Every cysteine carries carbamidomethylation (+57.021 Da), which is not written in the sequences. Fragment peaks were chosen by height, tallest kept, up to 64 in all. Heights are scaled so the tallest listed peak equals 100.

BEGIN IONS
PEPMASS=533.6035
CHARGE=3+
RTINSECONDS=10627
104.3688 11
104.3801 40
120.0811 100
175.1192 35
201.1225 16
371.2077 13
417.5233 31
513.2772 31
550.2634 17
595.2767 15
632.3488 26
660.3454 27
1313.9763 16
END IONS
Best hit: RVDAAFLFEPYDR [0.90]
PTMs: none; Molecular formula: C74H107N19O21; Theoretical neutral mass: 1597.7889 Da; Precursor error: -0.1 ppm; Share of listed intensity explained: 66%; Cleavages seen: 5 of 12; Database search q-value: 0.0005; Species: Bordetella bronchiseptica; Residues the ladder does not order: R1-D3, L7-E9, P10-D12
Interpreted peaks: {"y1": 175.1192, "y4": 550.2634, "b3": 371.2077, "b5": 513.2772, "b6": 660.3454, "b2-NH3^2+": 120.0811, "a6": 632.3488}

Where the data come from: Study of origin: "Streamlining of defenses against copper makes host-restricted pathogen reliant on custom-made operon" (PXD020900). The sample originates from Bordetella bronchiseptica. Enzyme used for proteolysis: trypsin. Acquisition instrument: Q Exactive.